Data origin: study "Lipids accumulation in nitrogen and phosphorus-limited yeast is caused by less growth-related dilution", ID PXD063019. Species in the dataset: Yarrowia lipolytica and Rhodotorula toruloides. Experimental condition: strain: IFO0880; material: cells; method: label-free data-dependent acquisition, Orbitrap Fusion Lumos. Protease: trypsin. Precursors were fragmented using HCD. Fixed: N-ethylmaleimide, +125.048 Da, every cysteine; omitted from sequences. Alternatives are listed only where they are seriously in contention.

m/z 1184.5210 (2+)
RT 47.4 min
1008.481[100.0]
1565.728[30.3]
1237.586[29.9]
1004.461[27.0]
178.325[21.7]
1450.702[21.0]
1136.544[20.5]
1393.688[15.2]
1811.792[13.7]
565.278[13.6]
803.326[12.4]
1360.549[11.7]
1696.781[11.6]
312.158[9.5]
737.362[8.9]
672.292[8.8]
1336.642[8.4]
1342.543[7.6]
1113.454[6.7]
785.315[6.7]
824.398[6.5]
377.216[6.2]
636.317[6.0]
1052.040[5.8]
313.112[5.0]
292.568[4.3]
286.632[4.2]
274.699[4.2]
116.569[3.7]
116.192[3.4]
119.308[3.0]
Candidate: ASDSPVDMN(+0.98)GGVTQPSSTAGMTTR
How sure: near certain, 99%
Mods: deamidation on N9
Monoisotopic mass: 2367.0319 Da
Intensity explained: 83%
Bond coverage: 15 of 23
Protein match: BY PROTMAP: gi|342321171|gb|EGU13106.1| putative BZIP transcription factor AtfA [Rhodotorula glutinis ATCC 204091] (FGENESH: predicted gene_12.190, A0A0K3CKH6)
Residues: 345-368
Organism: Rhodotorula toruloides
Precursor neutral mass: 2367.027 Da
Residues the ladder does not order: A1-S4, P5-V6, P15-S16, G20-M21, T22-R24
Annotated peaks:
  1008.48 y10
  1565.73 y16
  1237.59 y12
  1004.46 y20(2+)
  1450.70 y15
  1136.54 y11
  1393.69 y14
  1811.79 y18
  565.28 y5
  803.33 b8
  1696.78 y17
  312.16 internal-PVD
  737.36 y7
  672.29 b7
  1336.64 y13
  1113.45 b12-H2O
  785.32 b8-H2O
  824.40 y8
  377.22 y3
  636.32 y6